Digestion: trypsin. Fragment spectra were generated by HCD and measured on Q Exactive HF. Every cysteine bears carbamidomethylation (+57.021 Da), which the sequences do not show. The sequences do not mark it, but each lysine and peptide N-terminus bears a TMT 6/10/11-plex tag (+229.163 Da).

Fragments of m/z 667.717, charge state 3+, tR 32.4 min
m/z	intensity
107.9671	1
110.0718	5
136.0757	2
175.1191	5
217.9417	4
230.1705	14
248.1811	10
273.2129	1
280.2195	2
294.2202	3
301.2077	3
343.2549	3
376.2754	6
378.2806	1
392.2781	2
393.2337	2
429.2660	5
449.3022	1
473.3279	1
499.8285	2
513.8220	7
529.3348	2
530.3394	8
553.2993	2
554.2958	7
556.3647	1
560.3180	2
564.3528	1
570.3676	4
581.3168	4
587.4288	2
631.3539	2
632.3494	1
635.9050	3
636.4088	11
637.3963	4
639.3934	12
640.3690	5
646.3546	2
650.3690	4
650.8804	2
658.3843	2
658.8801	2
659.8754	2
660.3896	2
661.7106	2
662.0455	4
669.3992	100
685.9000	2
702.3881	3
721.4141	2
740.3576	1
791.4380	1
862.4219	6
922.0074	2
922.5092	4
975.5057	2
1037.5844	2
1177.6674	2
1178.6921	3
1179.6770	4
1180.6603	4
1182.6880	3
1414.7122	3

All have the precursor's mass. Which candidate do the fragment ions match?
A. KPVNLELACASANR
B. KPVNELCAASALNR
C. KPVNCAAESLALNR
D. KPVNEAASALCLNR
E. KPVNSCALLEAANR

B: KPVNELCAASALNR. Matched ions (b and y): 8 for A, 16 for B, 6 for C, 8 for D and 6 for E.

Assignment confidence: 99%
Assignments: 175.1191 [y1], 560.3180 [y5], 631.3539 [y6], 702.3881 [y7], 862.4219 [y8], 975.5057 [y9], 1414.7122 [y13], 587.4288 [b1], 294.2202 [b1^2], 392.2781 [b3^2], 449.3022 [b4^2], 513.8220 [b5^2], 570.3676 [b6^2], 650.3690 [b7^2], 685.9000 [b8^2], 721.4141 [b9^2], 791.4380 [b11-18^2], 661.7106 [prec-18^3], 662.0455 [prec-17^3], 230.1705 [tag ion]